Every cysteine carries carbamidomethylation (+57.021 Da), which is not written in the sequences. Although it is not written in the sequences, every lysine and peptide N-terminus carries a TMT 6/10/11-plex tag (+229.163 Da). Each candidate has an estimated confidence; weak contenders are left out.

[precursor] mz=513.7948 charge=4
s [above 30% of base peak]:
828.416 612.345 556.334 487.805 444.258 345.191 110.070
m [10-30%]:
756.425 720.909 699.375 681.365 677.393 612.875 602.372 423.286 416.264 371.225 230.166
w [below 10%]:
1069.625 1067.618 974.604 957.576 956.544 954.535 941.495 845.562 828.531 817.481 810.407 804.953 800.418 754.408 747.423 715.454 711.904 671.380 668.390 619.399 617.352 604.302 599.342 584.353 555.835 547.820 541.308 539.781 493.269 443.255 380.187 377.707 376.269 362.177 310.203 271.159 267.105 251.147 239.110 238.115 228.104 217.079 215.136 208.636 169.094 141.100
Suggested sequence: DVPASELHELLSRK
P(correct): 99%
PTMs: only the fixed ones
Chemical formula: C85[13C]8H156N22[15N]2O27
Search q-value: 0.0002
Residues the ladder does not order: S12-R13
Interpreted peaks: 110.070 -> imm H | 141.100 -> internal-PA-CO | 169.094 -> internal-PA | 217.079 -> internal-SE | 230.166 -> intact tag | 239.110 -> internal-HE-CO | 251.147 -> internal-LH | 267.105 -> internal-HE | 310.203 -> y3^2+ | 345.191 -> b1 | 362.177 -> internal-ELH-H2O | 371.225 -> y7^3+ | 376.269 -> y1 | 380.187 -> internal-ELH | 416.264 -> a2 | 423.286 -> y5^2+ | 444.258 -> b2 | 487.805 -> y6^2+ | 493.269 -> internal-LHEL | 539.781 -> b8^2+ | 541.308 -> b3 | 547.820 -> y7-NH3^2+ | 556.334 -> y7^2+ | 584.353 -> a4 | 602.372 -> y3-NH3 | 604.302 -> b9^2+ | 612.345 -> b4 | 612.875 -> y8^2+ | 619.399 -> y3 | 668.390 -> y9-H2O^2+ | 671.380 -> a5 | 677.393 -> y9^2+ | 681.365 -> b5-H2O | 699.375 -> b5 | 711.904 -> y10-H2O^2+ | 715.454 -> y4-NH3 | 720.909 -> y10^2+ | 747.423 -> y11-H2O^2+ | 756.425 -> y11^2+ | 800.418 -> a6 | 804.953 -> y12^2+ | 810.407 -> b6-H2O | 828.416 -> b6 | 828.531 -> y5-NH3 | 845.562 -> y5 | 941.495 -> b7 | 957.576 -> y6-NH3 | 974.604 -> y6

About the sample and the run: Species: Mus musculus. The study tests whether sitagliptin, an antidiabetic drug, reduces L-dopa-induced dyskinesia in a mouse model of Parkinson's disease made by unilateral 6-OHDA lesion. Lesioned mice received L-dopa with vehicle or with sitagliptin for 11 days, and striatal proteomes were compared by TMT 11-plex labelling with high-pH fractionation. The sample: run type: fraction series; material: striatum; mixed conditions: vehicle + L-dopa and sitagliptin + L-dopa; fraction: fraction 05. Cleavage enzyme: trypsin. Acquisition details: instrument Orbitrap Exploris 240, fragmentation HCD.